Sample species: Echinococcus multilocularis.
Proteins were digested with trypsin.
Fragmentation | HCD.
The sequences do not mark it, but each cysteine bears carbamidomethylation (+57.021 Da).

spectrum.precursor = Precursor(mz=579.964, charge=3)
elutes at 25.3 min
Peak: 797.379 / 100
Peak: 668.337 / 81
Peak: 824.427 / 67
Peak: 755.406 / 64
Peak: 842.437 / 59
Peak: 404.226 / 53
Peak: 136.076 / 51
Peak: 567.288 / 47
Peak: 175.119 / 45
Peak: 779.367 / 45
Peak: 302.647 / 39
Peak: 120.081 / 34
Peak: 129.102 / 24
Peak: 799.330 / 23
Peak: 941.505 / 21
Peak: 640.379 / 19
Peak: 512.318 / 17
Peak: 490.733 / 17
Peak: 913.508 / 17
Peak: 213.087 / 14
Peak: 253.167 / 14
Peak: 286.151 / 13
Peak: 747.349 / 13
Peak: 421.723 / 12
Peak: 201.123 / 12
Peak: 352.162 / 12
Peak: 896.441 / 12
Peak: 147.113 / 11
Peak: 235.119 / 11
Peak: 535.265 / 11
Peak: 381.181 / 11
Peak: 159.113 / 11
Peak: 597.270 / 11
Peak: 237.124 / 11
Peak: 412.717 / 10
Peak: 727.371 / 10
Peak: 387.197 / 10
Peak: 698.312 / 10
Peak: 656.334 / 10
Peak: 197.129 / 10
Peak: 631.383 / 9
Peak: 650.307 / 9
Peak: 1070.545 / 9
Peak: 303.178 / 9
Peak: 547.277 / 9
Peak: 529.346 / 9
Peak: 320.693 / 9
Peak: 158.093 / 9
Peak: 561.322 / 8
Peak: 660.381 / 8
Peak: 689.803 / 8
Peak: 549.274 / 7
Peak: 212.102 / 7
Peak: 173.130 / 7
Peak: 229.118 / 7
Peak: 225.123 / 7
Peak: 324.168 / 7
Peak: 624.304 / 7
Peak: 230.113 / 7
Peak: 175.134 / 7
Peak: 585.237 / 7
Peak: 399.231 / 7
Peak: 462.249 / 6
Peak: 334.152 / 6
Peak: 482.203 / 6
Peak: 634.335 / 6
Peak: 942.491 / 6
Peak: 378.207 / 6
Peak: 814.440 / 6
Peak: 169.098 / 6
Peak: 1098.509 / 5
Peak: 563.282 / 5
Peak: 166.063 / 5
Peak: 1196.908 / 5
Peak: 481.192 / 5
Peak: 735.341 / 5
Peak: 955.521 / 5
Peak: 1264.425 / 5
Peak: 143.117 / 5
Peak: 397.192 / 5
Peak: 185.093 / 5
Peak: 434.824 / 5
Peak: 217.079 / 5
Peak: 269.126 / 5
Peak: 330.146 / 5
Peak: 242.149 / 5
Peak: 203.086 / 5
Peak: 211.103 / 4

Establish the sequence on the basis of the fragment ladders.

The precursor m/z of 579.964 at charge 3+ translates to a neutral mass of 1736.870 Da.

The y ions, taken from the C-terminus, build up from water plus a proton (19.018):
y1 175.119: +156.101 = R
y2 303.178: +128.059 = Q
y3 404.226: +101.048 = T
y4 567.288: +163.062 = Y
y5 668.337: +101.049 = T
y6 797.379: +129.042 = E
y7 896.441: +99.062 = V
y9 1098.509: +202.068 = maybe A + M, or D + S; order not shown
From: last y ion; to: whole peptide (MH+); difference: 639.37 = an unread stretch

Start at 1.007 (a proton) and follow the b series from the N-terminus:
b 399.231: +398.224 = an unread stretch
b 512.318: +113.087 = L/I
b 640.379: +128.061 = Q
b 755.406: +115.027 = D
b 842.437: +87.031 = S
b 941.505: +99.068 = V
b 1070.545: +129.040 = E

These steps get as far as [398.224 Da]LQDSVETYTQR, leaving the gaps open. L stands for leucine or isoleucine, which have the same mass.

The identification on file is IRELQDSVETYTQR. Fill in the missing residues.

The gap of 398.224 is IRE, calculated 398.228.
Peptide mass: 1736.869 Da (calculated).

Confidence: 99%
Assigned peaks: y6 797.379, y5 668.337, b7-H2O 824.427, b6 755.406, b7 842.437, y3 404.226, Y immonium 136.076, y4 567.288, y1 175.119, y6-H2O 779.367, b8 941.505, b5 640.379, b4 512.318, a8 913.508, b2-NH3 253.167, y2-NH3 286.151, b7++ 421.723, internal VE-CO 201.123, y7 896.441, b7-H2O++ 412.717, y3-NH3 387.197, b9 1070.545, y2 303.178, b5++ 320.693, y1-NH3 158.093, y4-H2O 549.274, internal TQ-H2O 212.102, internal VE 229.118, internal TQ 230.113, b3 399.231, b8-H2O++ 462.249, b6++ 378.207, a7 814.440, y9 1098.509, internal LQ 242.149